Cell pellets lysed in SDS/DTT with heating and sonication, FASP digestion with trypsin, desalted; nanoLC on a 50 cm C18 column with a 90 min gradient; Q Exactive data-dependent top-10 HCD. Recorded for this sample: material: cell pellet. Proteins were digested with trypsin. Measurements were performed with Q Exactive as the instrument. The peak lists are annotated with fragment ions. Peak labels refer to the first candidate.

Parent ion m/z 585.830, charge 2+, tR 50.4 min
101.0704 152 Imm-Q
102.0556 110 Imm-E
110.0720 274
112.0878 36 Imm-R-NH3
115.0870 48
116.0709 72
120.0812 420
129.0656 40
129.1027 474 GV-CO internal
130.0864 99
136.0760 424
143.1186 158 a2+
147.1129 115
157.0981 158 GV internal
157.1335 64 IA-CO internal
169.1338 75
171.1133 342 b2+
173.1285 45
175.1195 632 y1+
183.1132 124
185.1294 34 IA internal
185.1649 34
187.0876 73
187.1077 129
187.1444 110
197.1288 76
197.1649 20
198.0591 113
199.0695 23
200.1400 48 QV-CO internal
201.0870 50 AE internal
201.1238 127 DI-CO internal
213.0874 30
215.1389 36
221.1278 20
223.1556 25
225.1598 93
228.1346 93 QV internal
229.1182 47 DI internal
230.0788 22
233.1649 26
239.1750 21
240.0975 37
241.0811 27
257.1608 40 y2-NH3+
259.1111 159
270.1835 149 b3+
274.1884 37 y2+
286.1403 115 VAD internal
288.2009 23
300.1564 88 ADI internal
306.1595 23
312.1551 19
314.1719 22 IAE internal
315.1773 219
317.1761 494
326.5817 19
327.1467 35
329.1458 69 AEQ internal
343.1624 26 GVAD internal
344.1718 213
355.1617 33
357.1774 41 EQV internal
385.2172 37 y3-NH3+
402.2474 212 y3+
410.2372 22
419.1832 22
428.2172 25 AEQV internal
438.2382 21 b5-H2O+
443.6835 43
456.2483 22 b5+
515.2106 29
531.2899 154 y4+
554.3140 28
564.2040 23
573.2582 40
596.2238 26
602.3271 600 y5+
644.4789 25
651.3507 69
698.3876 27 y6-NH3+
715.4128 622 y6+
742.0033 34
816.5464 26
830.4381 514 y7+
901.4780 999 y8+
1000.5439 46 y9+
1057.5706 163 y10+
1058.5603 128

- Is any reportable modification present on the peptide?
  No, none.

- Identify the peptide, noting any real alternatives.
  1. LGVADIAEQVR (prob. 99%)